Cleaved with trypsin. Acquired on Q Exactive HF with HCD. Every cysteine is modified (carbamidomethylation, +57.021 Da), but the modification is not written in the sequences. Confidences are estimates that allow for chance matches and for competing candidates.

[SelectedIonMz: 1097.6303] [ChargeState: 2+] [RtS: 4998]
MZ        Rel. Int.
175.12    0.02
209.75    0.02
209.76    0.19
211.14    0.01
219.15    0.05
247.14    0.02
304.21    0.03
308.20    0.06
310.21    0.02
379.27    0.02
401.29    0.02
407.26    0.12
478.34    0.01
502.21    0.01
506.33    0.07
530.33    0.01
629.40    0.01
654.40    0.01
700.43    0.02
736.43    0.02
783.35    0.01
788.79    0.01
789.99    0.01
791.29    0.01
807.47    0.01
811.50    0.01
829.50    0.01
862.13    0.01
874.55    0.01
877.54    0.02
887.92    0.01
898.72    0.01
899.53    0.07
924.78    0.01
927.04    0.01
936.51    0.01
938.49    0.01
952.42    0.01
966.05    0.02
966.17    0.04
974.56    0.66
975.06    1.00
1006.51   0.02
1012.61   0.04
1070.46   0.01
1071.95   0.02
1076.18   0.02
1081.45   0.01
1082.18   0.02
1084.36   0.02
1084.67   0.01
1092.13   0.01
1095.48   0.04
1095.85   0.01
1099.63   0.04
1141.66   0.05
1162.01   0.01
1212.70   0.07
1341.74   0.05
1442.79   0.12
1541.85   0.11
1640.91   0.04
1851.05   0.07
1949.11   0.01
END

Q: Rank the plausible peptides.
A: FVPPLVVTEAEIAQAVEILR (prob. 99%)

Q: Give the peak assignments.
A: y1 = 175.12 | y3 = 401.29 | y4 = 530.33 | y5 = 629.40 | y6 = 700.43 | y8 = 899.53 | y9 = 1012.61 | y10 = 1141.66 | y11 = 1212.70 | y12 = 1341.74 | y13 = 1442.79 | y14 = 1541.85 | y15 = 1640.91 | y17 = 1851.05 | y18(2+) = 974.56 | b2 = 247.14 | y18-17(2+) = 966.05 | a2 = 219.15 | internal PL = 211.14 | internal PPL = 308.20 | internal PLV = 310.21 | internal VPPL = 407.26 | internal PPLVV = 506.33 | y18(2+) isotope = 975.06